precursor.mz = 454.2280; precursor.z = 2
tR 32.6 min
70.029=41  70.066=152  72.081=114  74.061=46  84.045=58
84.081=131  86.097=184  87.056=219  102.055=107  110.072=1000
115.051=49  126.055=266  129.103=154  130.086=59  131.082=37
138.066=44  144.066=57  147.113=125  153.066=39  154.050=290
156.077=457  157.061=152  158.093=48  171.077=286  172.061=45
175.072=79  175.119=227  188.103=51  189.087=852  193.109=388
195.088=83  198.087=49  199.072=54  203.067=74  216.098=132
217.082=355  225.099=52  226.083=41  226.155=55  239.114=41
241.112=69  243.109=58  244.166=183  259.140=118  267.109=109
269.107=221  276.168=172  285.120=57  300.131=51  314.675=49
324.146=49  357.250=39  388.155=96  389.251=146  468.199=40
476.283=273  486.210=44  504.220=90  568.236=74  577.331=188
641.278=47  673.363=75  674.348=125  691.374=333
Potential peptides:
  SENTSITR (0.99)
Chemical formula: C35H62N12O16
Calculated monoisotopic mass: 906.4407 Da
Precursor mass error: +0.9 ppm
Matched intensity: 38%
Backbone bonds with an ion: 6 of 7
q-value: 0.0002
Order not fixed by the main ion series: S1-E2
Fragment matches:
189.09,a2
217.08,b2
691.37,y6
476.28,y4
175.12,y1
87.06,imm. N
577.33,y5
86.10,imm. L/I
276.17,y2
389.25,y3
674.35,y6-NH3
259.14,y2-NH3
102.06,imm. E
673.36,y6-H2O
84.05,imm. E-H2O
199.07,b2-H2O
158.09,y1-NH3
74.06,imm. T

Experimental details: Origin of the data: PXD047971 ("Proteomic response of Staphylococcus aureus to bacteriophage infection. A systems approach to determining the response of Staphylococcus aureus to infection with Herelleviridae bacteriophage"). Organism: Staphylococcus aureus. Sample conditions: strain: SA191REV (sequence type 239); material: cells; medium: LB. Protease used: trypsin. Analysis was carried out on Q Exactive HF.